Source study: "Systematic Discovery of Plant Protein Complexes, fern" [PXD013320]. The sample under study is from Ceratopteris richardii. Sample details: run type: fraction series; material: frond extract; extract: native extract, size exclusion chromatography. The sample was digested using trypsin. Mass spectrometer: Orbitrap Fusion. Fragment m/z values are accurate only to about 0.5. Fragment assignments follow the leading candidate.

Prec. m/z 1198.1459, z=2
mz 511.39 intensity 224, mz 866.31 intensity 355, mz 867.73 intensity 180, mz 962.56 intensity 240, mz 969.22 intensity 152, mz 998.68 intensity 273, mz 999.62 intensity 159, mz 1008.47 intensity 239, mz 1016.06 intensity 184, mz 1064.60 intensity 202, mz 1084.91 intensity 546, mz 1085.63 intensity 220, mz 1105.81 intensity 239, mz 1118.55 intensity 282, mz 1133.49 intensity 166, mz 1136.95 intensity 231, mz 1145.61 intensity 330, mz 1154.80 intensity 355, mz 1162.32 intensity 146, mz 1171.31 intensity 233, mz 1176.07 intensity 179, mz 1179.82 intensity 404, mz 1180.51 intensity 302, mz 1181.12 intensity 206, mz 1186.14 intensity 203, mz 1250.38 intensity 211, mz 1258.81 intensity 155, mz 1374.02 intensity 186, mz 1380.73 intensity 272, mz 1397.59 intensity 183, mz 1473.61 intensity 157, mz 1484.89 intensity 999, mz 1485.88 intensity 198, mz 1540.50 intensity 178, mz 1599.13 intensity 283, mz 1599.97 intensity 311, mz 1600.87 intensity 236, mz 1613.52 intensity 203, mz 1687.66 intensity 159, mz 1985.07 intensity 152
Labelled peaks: 998.68 [y10]; 999.62 [y10 M+1]; 1008.47 [b11]; 1084.91 [y22(2+)]; 1145.61 [y11]; 1258.81 [y12]; 1380.73 [b14-17]; 1397.59 [b14]; 1484.89 [y14]; 1485.88 [y14 M+1]; 1599.13 [y15]; 1599.97 [b16]; 1600.87 [b16 M+1]
Rank 1: LIGAGDAAQNPELFTTSPALAIPK
How sure: 90%
Modified residues: none | Monoisotopic mass: 2394.2795 Da | Share of listed intensity explained: 41% | Bond coverage: 8 of 23 | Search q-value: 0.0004 | Source protein: Acetyl-CoA C-acetyltransferase (KP509_21G051500, A0A8T2SBC1) | Position in protein: 286-309 | Precursor neutral mass: 2394.277 Da | Order taken from the database: G3-Q9, S17-K24